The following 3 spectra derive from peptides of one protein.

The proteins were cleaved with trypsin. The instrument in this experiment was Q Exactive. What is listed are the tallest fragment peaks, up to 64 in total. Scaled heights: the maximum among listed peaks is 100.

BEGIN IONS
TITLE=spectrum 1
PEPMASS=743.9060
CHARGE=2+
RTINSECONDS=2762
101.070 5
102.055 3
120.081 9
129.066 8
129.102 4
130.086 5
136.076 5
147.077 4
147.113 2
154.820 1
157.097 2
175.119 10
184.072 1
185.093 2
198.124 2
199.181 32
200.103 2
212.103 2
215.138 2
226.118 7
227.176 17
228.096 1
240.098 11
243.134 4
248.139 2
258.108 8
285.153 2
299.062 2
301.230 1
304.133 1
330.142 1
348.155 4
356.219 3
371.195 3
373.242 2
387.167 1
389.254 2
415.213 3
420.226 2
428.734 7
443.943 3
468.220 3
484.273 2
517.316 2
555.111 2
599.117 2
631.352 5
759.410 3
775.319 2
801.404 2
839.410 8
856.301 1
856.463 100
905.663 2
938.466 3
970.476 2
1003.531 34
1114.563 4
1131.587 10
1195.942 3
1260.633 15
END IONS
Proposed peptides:
  LLEQFPQNQTIR (confident, 99%)
Ion assignments: 856.463 (b7+); 1003.531 (y8+); 199.181 (a2+); 227.176 (b2+); 1260.633 (y10+); 240.098 (EQ-H2O internal); 175.119 (y1+); 1131.587 (y9+); 120.081 (Imm-F); 258.108 (EQ internal); 428.734 (y7++); 226.118 (PQ internal); 631.352 (b5+); 101.070 (Imm-Q); 1114.563 (y9-NH3+); 243.134 (LE internal); 468.220 (PQNQ internal); 759.410 (y6+); 371.195 (LEQ internal); 102.055 (Imm-E); 356.219 (b3+); 484.273 (b4+); 215.138 (TI internal); 517.316 (y4+); 420.226 (y7-NH3++); 198.124 (PQ-CO internal); 389.254 (y3+)

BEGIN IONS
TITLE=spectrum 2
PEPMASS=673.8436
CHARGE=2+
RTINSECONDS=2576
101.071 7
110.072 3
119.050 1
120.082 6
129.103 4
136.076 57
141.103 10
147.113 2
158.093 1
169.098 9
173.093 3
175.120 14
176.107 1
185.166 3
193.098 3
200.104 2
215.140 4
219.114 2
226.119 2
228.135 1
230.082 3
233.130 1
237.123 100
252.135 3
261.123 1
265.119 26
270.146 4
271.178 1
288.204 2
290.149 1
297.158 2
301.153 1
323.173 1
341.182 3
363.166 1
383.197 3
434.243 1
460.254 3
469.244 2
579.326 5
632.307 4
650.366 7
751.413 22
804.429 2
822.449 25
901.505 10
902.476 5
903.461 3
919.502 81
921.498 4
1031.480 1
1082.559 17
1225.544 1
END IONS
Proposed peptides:
  TYYPATAQYIR (confident, 99%)
Ion assignments: 237.123 (a2+); 919.502 (y8+); 136.076 (Imm-Y); 265.119 (b2+); 822.449 (y7+); 751.413 (y6+); 1082.559 (y9+); 175.120 (y1+); 141.103 (PA-CO internal); 169.098 (PA internal); 101.071 (Imm-Q); 650.366 (y5+); 579.326 (y4+); 902.476 (y8-NH3+); 632.307 (PATAQY internal); 270.146 (PAT internal); 173.093 (AT internal); 460.254 (y8++); 341.182 (PATA internal); 252.135 (PAT-H2O internal); 288.204 (y2+); 200.104 (AQ internal); 469.244 (PATAQ internal); 233.130 (YP-CO internal); 434.243 (y3-NH3+); 158.093 (y1-NH3+); 301.153 (TAQ internal); 363.166 (AQY internal); 261.123 (YP internal); 271.178 (y2-NH3+)

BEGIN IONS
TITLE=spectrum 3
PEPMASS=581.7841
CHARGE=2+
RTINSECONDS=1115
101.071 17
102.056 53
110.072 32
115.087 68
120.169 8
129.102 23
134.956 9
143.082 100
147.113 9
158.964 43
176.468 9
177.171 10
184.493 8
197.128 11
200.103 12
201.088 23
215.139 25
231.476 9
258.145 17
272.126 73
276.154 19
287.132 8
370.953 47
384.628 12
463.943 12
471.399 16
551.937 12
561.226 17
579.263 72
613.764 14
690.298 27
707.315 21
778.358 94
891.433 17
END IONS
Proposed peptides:
  AAEIAQSSEEK (confident, 99%)
Ion assignments: 143.082 (b2+); 778.358 (y7+); 272.126 (b3+); 579.263 (y5+); 115.087 (a2+); 102.056 (Imm-E); 690.298 (y6-NH3+); 201.088 (AE internal); 129.102 (y1-H2O+); 707.315 (y6+); 276.154 (y2+); 101.071 (Imm-Q); 891.433 (y8+); 258.145 (y2-H2O+); 200.103 (AQ internal); 147.113 (y1+)

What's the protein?
Tetratricopeptide repeat protein (FUT82_12925, A0A0B7GWV2, Treponema phagedenis).

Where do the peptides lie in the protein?
TYYPATAQYIR (304-314), LLEQFPQNQTIR (399-410), AAEIAQSSEEK (497-507).

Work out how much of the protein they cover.
Coverage by residue: 34 of 555 (6%).